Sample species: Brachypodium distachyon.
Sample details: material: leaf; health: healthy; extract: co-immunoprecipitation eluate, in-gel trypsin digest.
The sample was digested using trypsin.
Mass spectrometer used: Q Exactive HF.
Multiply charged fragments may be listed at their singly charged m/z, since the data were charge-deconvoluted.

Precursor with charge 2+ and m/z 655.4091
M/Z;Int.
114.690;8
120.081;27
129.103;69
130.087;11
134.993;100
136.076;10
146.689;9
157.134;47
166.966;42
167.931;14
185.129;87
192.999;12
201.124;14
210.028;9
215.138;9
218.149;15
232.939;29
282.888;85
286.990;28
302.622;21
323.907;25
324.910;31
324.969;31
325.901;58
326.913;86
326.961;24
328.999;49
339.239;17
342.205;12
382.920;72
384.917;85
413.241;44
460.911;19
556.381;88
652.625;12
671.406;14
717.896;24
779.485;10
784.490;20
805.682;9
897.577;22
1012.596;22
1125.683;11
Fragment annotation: y2 at 218.15, y5 at 556.38, y6 at 671.41, y7 at 784.49, y8 at 897.58, y9 at 1012.60, y10 at 1125.68, b2 at 185.13, b4 at 413.24, y1-H2O at 129.10, y1-NH3 at 130.09, y2-NH3 at 201.12, a2 at 157.13, internal PIK at 339.24
Putative IDs: {"IAIDLLDPIKAK": "99%"}
Molecular formula: C61H108N14O17
Precursor error: +1.5 ppm
Explained intensity: 34%
Organism: Brachypodium distachyon
Precursor neutral mass: 1308.804 Da
Order not shown by the fragments: I1-A2, P8-K10, A11-K12